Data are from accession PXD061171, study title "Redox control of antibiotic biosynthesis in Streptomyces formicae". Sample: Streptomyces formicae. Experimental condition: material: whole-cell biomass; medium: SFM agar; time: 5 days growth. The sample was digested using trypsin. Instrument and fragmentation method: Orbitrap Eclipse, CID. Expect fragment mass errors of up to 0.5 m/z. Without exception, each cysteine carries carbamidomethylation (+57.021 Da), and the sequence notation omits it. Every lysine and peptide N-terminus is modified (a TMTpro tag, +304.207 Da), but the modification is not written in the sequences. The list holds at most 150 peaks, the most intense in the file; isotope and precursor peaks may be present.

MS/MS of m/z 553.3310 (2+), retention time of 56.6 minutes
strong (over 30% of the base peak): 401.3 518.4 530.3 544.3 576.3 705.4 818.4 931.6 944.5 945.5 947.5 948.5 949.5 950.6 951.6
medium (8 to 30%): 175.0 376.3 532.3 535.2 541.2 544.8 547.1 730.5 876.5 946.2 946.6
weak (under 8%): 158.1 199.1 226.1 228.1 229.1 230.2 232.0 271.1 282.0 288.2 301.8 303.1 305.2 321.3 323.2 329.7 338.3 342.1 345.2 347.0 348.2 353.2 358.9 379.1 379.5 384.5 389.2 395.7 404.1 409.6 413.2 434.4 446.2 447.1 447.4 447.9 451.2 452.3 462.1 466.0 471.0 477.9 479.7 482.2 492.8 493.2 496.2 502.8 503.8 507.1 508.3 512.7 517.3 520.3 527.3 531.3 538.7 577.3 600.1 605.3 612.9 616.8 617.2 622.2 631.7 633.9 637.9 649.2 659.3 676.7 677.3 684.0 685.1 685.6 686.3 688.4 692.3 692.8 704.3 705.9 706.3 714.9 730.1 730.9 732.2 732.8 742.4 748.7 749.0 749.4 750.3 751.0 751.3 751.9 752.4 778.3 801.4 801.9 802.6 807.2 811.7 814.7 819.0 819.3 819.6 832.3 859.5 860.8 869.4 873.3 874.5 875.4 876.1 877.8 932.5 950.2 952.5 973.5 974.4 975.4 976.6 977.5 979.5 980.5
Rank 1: AAEELIR, moderate, 80%; else AAEELLR, very weak, 20%
The I/L forms fit the peaks equally well.
Precursor neutral mass: 1104.647 Da
Marked peaks, assuming the first: y1 175.0, y2-NH3 271.1, y2 288.2, a1 348.2, b1 376.3, y3 401.3, y4 530.3, y4 M+1 531.3, precursor-H2O^2 544.3, b3 576.3, b3 M+1 577.3, y5 659.3, b4 705.4, y6 730.5, b5 818.4, b6 931.6, b6 M+1 932.5